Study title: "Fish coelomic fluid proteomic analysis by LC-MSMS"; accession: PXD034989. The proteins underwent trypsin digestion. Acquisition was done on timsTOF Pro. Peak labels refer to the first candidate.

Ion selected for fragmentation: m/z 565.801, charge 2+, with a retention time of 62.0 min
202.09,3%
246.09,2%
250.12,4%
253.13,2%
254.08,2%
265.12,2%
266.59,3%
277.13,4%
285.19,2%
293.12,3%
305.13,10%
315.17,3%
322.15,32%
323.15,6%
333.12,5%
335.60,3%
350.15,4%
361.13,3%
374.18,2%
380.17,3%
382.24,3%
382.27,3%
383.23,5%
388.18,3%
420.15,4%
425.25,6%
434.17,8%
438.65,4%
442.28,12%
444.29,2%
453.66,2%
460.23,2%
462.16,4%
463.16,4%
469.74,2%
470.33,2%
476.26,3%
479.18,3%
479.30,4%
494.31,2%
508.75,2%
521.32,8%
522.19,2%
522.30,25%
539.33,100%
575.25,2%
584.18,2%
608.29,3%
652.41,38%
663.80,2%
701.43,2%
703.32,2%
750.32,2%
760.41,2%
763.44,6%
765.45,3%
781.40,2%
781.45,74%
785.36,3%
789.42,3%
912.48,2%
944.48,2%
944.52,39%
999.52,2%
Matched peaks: a2+ = 322.15; b2+ = 350.15; y4-NH3+ = 425.25; y4+ = 442.28; b3+ = 479.18; y5-NH3+ = 522.30; y5+ = 539.33; y6+ = 652.41; y7-H2O+ = 763.44; y7+ = 781.45; y8+ = 944.52
Candidate peptides:
* WYELPPGIR, secure, 99%
Mods: none
Monoisotopic mass: 1129.5920 Da
Intensity explained: 67%
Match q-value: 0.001
Residues the ladder does not order: P6-R9